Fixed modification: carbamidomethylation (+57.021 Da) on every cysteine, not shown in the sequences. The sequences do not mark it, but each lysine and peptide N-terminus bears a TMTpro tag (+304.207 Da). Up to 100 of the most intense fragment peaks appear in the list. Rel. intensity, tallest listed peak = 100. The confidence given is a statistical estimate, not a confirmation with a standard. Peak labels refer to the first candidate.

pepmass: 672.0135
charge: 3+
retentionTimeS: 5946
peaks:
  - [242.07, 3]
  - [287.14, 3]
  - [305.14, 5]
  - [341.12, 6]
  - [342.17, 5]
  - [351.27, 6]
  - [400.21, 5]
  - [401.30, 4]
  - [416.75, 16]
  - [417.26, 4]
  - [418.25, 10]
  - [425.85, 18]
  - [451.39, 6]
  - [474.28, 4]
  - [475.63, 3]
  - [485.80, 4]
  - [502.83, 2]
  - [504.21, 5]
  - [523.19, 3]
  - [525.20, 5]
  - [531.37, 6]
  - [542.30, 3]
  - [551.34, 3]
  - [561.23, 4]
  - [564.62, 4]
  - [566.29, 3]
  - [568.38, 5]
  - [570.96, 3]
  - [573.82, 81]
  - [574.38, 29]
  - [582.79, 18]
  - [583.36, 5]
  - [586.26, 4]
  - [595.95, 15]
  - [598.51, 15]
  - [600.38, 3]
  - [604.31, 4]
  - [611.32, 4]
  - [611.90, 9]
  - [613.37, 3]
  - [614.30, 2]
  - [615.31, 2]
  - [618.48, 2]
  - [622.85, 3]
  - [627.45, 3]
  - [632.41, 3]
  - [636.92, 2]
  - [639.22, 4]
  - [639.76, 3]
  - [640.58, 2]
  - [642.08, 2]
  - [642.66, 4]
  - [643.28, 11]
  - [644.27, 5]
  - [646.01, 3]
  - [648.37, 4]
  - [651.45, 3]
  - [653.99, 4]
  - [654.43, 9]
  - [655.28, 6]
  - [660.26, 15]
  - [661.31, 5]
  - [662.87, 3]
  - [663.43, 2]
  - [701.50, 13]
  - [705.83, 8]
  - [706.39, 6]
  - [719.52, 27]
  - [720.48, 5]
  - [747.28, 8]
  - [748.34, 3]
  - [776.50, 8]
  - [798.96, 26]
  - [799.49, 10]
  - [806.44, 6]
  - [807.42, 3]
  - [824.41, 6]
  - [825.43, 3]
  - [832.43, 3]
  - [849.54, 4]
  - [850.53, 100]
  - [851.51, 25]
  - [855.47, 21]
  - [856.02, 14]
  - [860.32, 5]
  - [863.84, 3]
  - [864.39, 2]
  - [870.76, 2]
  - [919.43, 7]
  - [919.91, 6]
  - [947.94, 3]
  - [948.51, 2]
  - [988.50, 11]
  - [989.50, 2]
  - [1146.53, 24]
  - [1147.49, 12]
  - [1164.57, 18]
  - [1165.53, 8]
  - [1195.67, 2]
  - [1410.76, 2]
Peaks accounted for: y3 at 305.14, y4 at 418.25, y5 at 604.31, y7 at 824.41, y11 at 1164.57, b3 at 618.48, b4 at 719.52, b5 at 850.53, b5++ at 425.85, b9++ at 595.95, b11 at 1410.76, b12++ at 798.96, b13++ at 855.47, y3-H2O at 287.14, y4-H2O at 400.21, y6-H2O at 643.28, y7-H2O at 806.44, y11-H2O at 1146.53, y11-H2O++ at 573.82, b4-H2O at 701.50, y6-H2O isotope at 644.27, b4 isotope at 720.48, y7 isotope at 825.43, b5 isotope at 851.51, y11-H2O isotope at 1147.49, y11 isotope at 1165.53
Proposed sequence: ILSTMPGGEYGWLQGT (99%)
Molecular formula: C85[13C]7H141N19[15N]2O27S
Precursor mass error: -0.8 ppm
Share of listed intensity explained: 54%
Bonds covered: 7 of 15
Source protein: Secreted subtilisin-like protease (KY5_1731, A0A291Q4X0)
Protein's organism: Streptomyces formicae
Cleavage: one end was not made by the enzyme
Residues whose order the peaks leave open: I1-S3, P6-E9, Y10-G11, Q14-T16

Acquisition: Sample origin: Streptomyces formicae. Conditions of this sample: material: whole-cell biomass; medium: SFM agar; time: 5 days growth. The proteins were cleaved with trypsin. The measurements used Orbitrap Eclipse as the mass spectrometer and CID for fragmentation. Expect fragment mass errors of up to 0.5 m/z.